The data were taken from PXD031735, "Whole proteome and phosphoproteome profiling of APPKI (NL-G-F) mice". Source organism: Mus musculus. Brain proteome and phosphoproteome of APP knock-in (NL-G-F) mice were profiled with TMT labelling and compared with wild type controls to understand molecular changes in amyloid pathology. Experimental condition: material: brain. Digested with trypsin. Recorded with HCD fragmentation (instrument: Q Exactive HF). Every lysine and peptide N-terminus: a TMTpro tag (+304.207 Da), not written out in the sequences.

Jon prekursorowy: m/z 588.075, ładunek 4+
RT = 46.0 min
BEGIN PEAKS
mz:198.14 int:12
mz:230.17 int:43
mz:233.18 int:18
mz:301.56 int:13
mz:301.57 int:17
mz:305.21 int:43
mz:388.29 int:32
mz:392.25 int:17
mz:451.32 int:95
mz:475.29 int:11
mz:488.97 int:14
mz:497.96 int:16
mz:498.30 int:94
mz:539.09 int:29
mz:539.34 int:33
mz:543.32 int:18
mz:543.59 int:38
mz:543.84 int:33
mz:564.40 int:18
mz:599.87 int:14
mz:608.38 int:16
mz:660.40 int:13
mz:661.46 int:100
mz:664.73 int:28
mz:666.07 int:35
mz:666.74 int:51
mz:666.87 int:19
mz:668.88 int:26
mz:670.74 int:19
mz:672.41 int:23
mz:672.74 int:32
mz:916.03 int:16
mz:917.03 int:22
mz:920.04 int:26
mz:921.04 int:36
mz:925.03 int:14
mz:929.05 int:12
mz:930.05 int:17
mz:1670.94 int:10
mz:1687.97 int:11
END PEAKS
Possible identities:
1. SSSSKLS(ph)RS(ph)PLK: strong, 85%
Elemental formula: C77[13C]21H174N20[15N]6O34P2
Calculated mass: 2348.2688 Da
Share of listed intensity explained: 27%
Backbone bonds with an ion: 6 of 11
Precursor neutral mass: 2348.271 Da
Residues whose order the peaks leave open: S2-K5, S7-S9
Annotated peaks: y1 (451.32); y2 (564.40); y3 (661.46); b1 (392.25); b5^2+ (543.32); b6^2+ (599.87); whole tag (305.21)